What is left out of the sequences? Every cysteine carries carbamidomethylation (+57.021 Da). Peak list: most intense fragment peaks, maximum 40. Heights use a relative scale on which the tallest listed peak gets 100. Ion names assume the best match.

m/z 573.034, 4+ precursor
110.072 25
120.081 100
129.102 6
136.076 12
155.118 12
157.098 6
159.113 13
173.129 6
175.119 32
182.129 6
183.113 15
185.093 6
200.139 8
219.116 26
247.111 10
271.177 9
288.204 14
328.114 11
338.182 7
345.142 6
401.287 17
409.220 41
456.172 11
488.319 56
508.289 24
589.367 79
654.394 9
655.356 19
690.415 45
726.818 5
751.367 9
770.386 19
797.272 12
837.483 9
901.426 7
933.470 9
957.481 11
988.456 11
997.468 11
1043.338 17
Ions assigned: 120.081 = immonium F, 589.367 = y5, 488.319 = y4, 690.415 = y6, 175.119 = y1, 219.116 = a2, 110.072 = immonium H, 401.287 = y3, 183.113 = b2-64, 288.204 = y2, 456.172 = internal PDDQ, 997.468 = b8, 328.114 = internal PDD, 247.111 = b2, 933.470 = b8-64, 271.177 = y2-17, 837.483 = y7, 726.818 = b12^2
Hits:
* M(ox)VLSRPCHPDDQFTTSILR, confident, 99%
Modifications: oxidation on M1 | Matched intensity: 64% | Cleavages seen: 9 of 18 | Protein: Integrator complex subunit 3 (INTS3, Q68E01) | Location: 860-878 | Precursor neutral mass: 2288.107 Da

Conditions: The sample is from Homo sapiens. Conditions of this sample: strain: HEK293T; material: cells; method: Q Exactive, data-dependent MS/MS. The protein sample was treated with trypsin for digestion. How were the ions fragmented? By HCD.